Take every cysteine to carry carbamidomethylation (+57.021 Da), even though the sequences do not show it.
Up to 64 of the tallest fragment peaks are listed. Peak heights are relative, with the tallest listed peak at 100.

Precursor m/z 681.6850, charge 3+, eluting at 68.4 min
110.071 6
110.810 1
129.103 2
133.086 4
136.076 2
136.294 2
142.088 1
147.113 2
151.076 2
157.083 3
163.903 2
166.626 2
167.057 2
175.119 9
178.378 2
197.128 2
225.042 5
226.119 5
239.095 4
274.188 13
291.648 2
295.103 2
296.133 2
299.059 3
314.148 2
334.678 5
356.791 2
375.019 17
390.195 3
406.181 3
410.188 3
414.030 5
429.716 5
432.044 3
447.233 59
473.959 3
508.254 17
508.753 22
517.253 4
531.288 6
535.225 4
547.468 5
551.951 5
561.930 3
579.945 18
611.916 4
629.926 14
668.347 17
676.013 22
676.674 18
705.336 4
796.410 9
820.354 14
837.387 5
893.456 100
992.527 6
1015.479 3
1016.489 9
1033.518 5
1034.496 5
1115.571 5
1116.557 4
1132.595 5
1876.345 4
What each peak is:
* 175.119 = y(1) +R
* 274.188 = y(2) +V
* 531.288 = y(4) +QE
* 668.347 = y(5) +H
* 334.678 = y(5) 2+
* 796.410 = y(6) +Q
* 893.456 = y(7) +P
* 447.233 = y(7) 2+
* 992.527 = y(8) +V
* 314.148 = b(3) +QNA
* 837.387 = b(8)
* 390.195 = y(6)-NH3 2+
* 296.133 = b(3)-H2O
* 535.225 = b(5)-NH3
* 705.336 = b(7)-NH3
* 820.354 = b(8)-NH3
* 410.188 = b(8)-H2O 2+
* 1033.518 = b(10)-H2O
* 1034.496 = b(10)-NH3
* 517.253 = b(10)-H2O 2+
* 676.013 = precursor-NH3 3+
* 197.128 = int VP
* 226.119 = int PQ
* 110.071 = immonium H
Best candidate: QNAHTGLDLTVPQHQEVR (confidence 0.99)
Mods: none
Formula: C86H139N29O29
Precursor mass error: +1.9 ppm
Bonds covered: 9 of 17
Species: Homo sapiens
Order not fixed by the main ion series: Q1-A3, H4-D8, L9-T10, Q15-E16

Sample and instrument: The sample material stems from Homo sapiens. Which fragmentation method? HCD.